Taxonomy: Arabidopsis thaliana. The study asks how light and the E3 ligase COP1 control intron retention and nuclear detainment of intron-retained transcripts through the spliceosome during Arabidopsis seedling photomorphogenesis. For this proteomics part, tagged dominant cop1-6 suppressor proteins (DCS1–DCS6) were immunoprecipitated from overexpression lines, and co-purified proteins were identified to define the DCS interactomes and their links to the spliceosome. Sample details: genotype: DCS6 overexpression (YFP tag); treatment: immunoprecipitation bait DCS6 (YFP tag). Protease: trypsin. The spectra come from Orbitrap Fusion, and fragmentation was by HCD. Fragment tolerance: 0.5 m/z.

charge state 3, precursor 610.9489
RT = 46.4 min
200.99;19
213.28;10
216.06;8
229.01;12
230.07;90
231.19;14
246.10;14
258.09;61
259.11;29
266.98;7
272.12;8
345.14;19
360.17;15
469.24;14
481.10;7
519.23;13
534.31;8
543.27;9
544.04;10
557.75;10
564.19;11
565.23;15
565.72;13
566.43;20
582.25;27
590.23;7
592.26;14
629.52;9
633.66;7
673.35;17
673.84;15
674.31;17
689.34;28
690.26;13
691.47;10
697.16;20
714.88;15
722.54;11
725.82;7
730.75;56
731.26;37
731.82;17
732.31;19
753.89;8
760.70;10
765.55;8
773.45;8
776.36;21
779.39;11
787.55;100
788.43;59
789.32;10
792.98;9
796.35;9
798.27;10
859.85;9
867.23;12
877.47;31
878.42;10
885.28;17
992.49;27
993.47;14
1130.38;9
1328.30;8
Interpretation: AWLDSEHDTSPMTNVK (0.99)
Precursor error: -0.3 ppm
Observed mass: 1829.825 Da
Residues whose order the peaks leave open: A1-W2, S5-E6, M12-T13, V15-K16
Peaks accounted for:
m/z 230.07: a2
m/z 246.10: y2
m/z 258.09: b2
m/z 345.14: y6(2+)
m/z 360.17: y3
m/z 519.23: b9-18(2+) or y14-18(3+)
m/z 565.23: y10(2+)
m/z 592.26: y5
m/z 673.35: y12(2+)
m/z 674.31: a6
m/z 689.34: y6
m/z 690.26: y6 isotope
m/z 730.75: y13(2+)
m/z 776.36: y7
m/z 787.55: y14(2+)
m/z 877.47: y8
m/z 878.42: y8 isotope
m/z 992.49: y9
m/z 993.47: y9 isotope